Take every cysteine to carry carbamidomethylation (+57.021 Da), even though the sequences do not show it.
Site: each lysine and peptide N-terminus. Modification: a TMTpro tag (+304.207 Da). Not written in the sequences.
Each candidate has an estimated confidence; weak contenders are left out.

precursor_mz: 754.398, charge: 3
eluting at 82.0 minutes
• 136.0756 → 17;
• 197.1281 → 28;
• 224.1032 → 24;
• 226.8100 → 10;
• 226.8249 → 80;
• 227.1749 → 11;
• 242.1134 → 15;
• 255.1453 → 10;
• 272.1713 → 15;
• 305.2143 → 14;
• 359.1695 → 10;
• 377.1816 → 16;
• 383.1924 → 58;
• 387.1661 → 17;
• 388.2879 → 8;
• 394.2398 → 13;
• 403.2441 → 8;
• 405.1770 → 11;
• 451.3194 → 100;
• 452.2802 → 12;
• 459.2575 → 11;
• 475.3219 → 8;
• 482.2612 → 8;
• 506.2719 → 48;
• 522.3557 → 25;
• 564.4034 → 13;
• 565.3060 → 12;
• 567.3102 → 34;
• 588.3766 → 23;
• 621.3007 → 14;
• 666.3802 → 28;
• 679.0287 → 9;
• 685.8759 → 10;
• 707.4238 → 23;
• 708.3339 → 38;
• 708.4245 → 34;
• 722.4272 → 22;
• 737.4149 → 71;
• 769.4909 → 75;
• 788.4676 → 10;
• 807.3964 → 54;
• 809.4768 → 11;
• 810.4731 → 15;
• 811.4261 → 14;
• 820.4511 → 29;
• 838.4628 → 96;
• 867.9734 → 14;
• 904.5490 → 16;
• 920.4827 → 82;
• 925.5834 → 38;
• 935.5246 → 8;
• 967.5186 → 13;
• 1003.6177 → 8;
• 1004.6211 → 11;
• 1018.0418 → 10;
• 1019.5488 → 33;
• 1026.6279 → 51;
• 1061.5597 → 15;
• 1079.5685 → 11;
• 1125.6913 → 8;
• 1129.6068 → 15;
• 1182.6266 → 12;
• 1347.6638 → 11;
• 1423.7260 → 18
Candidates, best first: {"FDVATPGSYVIVSDAYPR": "99%"}
PTMs: only the fixed ones
Matched intensity: 46%
Cleavages seen: 14 of 17
Protein: Uncharacterized protein (Bd1791, Q6MM53)
Measured neutral mass: 2260.172 Da
Stretches of unproven order: G7-S8, A15-Y16, P17-R18
Peaks accounted for:
838.4628 → b5
920.4827 → y8
737.4149 → b4
807.3964 → y7
506.2719 → y4
708.3339 → y6
567.3102 → b2
1019.5488 → y9
820.4511 → b5-H2O
666.3802 → b3
224.1032 → int(PGS-H2O)
1423.7260 → y13
136.0756 → immonium Y
810.4731 → a5
242.1134 → int(PGS)
1061.5597 → b8-H2O
272.1713 → y2
621.3007 → y5
305.2143 → intact tag
452.2802 → b1
1182.6266 → y10
1079.5685 → b8
405.1770 → int(PGSY)
255.1453 → y2-NH3
935.5246 → b6

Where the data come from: Material from Bdellovibrio bacteriovorus HD100 was analysed. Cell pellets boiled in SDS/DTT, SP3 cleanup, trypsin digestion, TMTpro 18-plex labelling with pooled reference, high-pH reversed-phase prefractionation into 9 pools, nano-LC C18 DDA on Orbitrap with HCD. Experimental condition: strain: HD100 and K-12 MG1655; material: cell pellet; genotype: wild type; medium: Ca/HEPES buffer. Proteins were digested with trypsin. Analysis was carried out on Orbitrap Fusion Lumos.